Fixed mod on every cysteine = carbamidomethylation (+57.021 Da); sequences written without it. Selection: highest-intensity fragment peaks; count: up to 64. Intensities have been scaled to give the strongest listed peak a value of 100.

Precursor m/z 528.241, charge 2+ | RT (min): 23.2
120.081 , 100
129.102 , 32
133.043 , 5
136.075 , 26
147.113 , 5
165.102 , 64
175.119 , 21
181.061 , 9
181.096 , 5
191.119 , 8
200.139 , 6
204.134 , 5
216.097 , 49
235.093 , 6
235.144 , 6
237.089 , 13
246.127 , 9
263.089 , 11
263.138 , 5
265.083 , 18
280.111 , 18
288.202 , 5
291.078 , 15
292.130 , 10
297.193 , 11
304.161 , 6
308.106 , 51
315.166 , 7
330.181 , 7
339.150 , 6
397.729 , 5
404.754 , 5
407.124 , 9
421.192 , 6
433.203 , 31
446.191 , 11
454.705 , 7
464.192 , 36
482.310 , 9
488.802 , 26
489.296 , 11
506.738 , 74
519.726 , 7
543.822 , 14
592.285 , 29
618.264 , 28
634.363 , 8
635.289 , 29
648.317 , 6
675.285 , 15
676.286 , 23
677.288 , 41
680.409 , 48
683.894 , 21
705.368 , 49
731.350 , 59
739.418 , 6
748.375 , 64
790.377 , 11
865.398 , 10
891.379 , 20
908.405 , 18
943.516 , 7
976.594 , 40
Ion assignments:
- 175.119: y1
- 304.161: y2
- 464.192: y3
- 635.289: y4
- 748.375: y5
- 908.405: y6
- 454.705: y6^2
- 308.106: b2
- 421.192: b3
- 592.285: b4
- 618.264: y4-17
- 731.350: y5-17
- 891.379: y6-17
- 446.191: y6-17^2
- 280.111: a2
- 519.726: parent-17^2
- 120.081: imm(F)
- 133.043: imm(C(cam))
Possible sequences: {"FCLK[+43.0058]CER": "90%"}
Elemental formula: C43H70N14O13S2; Cleavages seen: 6 of 6; Residues whose order the peaks leave open: none

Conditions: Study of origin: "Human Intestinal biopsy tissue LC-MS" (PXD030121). The sample under study is from Homo sapiens. Recorded for this sample: material: colon biopsy tissue; clinical group: severe ulcerative colitis; treatment: none (no infliximab history). Digestion: trypsin. Instrument and fragmentation method: Orbitrap Exploris 480, HCD.